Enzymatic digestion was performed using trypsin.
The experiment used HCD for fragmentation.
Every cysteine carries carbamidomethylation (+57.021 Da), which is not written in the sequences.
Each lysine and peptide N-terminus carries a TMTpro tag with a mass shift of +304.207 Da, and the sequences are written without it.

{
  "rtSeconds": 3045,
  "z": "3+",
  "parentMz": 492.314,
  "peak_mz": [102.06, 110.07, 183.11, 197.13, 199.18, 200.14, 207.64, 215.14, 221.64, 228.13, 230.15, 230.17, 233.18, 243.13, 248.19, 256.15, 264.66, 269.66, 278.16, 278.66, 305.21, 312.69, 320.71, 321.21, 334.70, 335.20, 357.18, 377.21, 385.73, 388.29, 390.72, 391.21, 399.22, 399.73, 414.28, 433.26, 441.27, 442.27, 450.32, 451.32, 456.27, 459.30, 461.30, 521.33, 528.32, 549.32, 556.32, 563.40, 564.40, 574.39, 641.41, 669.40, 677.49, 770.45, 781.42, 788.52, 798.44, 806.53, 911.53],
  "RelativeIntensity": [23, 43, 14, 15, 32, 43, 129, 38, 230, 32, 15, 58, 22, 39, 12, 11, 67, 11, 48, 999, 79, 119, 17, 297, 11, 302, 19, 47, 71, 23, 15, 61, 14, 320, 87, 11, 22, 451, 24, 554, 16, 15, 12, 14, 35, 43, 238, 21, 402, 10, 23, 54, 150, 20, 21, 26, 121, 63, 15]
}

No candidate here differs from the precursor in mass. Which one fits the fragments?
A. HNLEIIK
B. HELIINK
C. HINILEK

The answer is HNLEIIK, option A.

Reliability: 99%
What each peak is: {"102.06": "immonium E", "110.07": "immonium H", "200.14": "internal NL-28", "215.14": "internal LE-28", "221.64": "b1^2", "228.13": "internal NL", "243.13": "internal LE", "269.66": "b2-18^2", "278.66": "b2^2", "305.21": "tag ion", "335.20": "b3^2", "357.18": "internal NLE", "390.72": "b4-18^2", "391.21": "b4-17^2", "399.73": "b4^2", "414.28": "a1", "442.27": "b1", "451.32": "y1", "456.27": "b5^2", "528.32": "a2", "556.32": "b2", "564.40": "y2", "641.41": "a3", "669.40": "b3", "677.49": "y3", "770.45": "a4", "781.42": "b4-17", "788.52": "y4-18", "798.44": "b4", "806.53": "y4", "911.53": "b5"}